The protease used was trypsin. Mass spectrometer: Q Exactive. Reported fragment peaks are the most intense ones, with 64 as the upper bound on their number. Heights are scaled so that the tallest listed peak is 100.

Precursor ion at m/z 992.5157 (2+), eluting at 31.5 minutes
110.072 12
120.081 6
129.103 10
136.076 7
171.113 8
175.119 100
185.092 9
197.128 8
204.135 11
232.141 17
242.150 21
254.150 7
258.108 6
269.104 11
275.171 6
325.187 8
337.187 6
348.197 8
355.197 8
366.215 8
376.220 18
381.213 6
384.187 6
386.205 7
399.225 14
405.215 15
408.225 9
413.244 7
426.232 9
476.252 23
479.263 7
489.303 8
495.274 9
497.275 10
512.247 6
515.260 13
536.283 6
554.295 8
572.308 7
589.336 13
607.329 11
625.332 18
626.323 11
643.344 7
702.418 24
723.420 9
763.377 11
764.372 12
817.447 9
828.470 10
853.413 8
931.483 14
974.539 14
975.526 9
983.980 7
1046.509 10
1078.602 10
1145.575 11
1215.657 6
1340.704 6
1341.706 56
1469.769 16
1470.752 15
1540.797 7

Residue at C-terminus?
Lysine, symbol K.

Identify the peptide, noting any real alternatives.
GLTTAAGAPVVDNN[Deamidated]NVITAGK
ID confidence: fairly confident, 85%

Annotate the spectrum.
y1-H2O 129.103; b2 171.113; y2 204.135; b3-H2O 254.150; y3 275.171; int GAPV 325.187; b4-H2O 355.197; y4 376.220; b5-H2O 426.232; y5 489.303; b6-H2O 497.275; b7-H2O 554.295; b7 572.308; b8-H2O 625.332; b8 643.344; y7 702.418; y8 817.447; y9 931.483; y10 1046.509; y11 1145.575; y13 1341.706; y15 1469.769; y16 1540.797

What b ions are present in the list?
b2, b7 and b8.

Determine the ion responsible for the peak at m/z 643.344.
Assignment for m/z 643.344: b8, i.e. the first 8 residues (GLTTAAGA), charge 1+.